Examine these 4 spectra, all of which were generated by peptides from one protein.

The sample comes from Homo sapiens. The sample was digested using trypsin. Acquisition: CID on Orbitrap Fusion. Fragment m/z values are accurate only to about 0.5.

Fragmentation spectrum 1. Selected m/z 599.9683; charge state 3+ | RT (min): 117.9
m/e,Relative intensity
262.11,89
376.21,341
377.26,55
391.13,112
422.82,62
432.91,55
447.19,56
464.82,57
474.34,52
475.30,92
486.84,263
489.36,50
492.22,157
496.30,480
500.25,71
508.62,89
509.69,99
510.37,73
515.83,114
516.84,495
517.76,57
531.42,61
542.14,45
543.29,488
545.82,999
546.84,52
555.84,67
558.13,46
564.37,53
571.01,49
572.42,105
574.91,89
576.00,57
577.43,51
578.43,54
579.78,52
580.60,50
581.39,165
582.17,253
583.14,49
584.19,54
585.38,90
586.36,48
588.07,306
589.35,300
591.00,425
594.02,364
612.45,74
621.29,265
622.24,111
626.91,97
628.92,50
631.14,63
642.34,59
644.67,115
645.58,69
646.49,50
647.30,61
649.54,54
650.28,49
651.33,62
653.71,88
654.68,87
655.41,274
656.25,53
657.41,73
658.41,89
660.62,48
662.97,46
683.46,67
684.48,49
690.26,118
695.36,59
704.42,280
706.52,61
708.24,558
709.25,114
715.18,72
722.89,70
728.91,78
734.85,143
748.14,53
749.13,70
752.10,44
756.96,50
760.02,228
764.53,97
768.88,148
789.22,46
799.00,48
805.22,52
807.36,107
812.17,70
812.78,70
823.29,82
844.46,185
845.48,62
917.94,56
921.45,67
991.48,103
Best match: [+229.1629]-SPMLGEFVSETESR, probability 99%
Peak labels:
262.11  y2
391.13  y3
475.30  y4-17
492.22  y4
496.30  b7^2
545.82  b8^2
589.35  b9^2
594.02  precursor-18^3
621.29  y5
622.24  y5+i
653.71  b10^2
658.41  b4
690.26  y6-18
704.42  b11^2
708.24  y6
709.25  y6+i
760.02  b12-18^2
768.88  b12^2
807.36  y7
844.46  b6
845.48  b6+i
991.48  b7

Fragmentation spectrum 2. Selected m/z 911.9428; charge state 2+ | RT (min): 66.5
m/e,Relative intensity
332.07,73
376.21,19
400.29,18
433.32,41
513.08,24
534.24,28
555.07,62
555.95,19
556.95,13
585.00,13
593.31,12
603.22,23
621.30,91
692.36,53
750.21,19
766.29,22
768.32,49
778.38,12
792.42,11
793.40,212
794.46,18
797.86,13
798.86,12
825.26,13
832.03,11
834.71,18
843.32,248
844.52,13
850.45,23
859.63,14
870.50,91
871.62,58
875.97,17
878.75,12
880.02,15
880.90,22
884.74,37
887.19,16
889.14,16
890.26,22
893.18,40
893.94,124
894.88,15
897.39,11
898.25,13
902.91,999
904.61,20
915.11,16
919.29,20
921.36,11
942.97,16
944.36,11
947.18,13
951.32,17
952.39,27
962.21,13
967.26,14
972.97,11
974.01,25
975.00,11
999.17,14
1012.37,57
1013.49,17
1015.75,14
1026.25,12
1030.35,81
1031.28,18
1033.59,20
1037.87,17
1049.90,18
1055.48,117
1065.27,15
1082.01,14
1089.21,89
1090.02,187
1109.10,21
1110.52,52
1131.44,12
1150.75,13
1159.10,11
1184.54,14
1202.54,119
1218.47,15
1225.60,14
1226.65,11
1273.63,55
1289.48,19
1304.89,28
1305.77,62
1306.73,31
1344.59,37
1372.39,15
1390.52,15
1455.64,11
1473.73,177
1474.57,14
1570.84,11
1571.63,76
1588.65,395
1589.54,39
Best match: HPDEAAFFDTASTGK[+229.1629], probability 99%
Peak labels:
332.07  b3-18
433.32  y2
534.24  y3
603.22  b6-18
621.30  y4 or b6
692.36  y5
768.32  b7
793.40  y6
794.46  y6+i
843.32  y14^2
902.91  precursor-18^2
1012.37  b9-18
1013.49  b9-18+i
1030.35  b9
1031.28  b9+i
1055.48  y8
1202.54  y9
1273.63  y10
1344.59  y11
1473.73  y12
1474.57  y12+i
1571.63  y13-17
1588.65  y13
1589.54  y13+i

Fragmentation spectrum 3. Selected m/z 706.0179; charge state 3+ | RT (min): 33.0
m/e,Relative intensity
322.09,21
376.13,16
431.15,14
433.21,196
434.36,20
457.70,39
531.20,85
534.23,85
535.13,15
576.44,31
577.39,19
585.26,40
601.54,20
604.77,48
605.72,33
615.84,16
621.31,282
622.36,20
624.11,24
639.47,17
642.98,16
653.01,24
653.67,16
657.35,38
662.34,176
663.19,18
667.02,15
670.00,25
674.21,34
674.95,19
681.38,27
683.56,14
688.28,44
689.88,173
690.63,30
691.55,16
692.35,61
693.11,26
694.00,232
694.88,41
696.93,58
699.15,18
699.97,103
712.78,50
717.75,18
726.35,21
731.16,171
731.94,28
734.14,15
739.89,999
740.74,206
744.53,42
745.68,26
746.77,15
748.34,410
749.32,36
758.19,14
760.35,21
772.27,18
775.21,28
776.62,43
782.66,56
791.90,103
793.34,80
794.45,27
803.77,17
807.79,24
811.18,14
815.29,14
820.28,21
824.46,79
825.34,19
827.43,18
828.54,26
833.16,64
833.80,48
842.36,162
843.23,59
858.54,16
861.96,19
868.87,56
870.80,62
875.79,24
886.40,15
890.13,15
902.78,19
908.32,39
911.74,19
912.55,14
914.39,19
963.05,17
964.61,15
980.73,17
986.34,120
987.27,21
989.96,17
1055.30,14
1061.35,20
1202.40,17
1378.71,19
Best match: HRHPDEAAFFDTASTGK[+229.1629], probability 99%
Peak labels:
322.09  b5^2
433.21  y2
434.36  y2+i
457.70  b8^2
531.20  b9^2
534.23  y3
535.13  y3+i
604.77  b10^2
621.31  y4
622.36  y4+i
662.34  b11^2
692.35  y5
699.97  precursor-18^3
712.78  b12^2
748.34  b13^2
791.90  b14^2
793.34  y6
794.45  y6+i
842.36  b15^2
870.80  b16^2
908.32  y7

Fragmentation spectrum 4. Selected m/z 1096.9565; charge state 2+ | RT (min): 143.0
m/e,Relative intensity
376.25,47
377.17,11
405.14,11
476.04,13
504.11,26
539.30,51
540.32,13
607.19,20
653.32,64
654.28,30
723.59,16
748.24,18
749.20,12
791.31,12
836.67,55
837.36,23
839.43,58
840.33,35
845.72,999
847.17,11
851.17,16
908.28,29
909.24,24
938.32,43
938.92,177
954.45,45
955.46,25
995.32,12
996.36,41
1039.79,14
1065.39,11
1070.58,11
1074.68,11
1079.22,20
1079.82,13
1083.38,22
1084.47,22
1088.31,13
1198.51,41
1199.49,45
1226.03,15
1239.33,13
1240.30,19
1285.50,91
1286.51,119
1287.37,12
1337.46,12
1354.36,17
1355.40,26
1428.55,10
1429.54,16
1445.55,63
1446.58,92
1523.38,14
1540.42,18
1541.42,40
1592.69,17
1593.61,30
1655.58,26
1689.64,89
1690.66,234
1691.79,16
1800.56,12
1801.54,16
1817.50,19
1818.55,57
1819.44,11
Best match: DSDWPFC[+57.0215]SDEDWNYK[+229.1629], probability 99%
Peak labels:
376.25  y1
377.17  y1+i
504.11  b4
539.30  y2
540.32  y2+i
653.32  y3
654.28  y3+i
839.43  y4
840.33  y4+i
845.72  y11^2
908.28  b7
938.32  y12^2
954.45  y5
955.46  y5+i
995.32  b8
996.36  y13^2
1083.38  y6
1198.51  y7
1285.50  y8
1354.36  b11
1445.55  y9
1689.64  y11

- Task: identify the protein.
  Fibrinogen alpha chain (FGA, P02671).

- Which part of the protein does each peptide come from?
  DSDWPFCSDEDWNYK (49-63), HRHPDEAAFFDTASTGK (511-527), HPDEAAFFDTASTGK (513-527), SPMLGEFVSETESR (534-547).

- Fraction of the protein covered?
  In residues: 46 of 866, or 5%.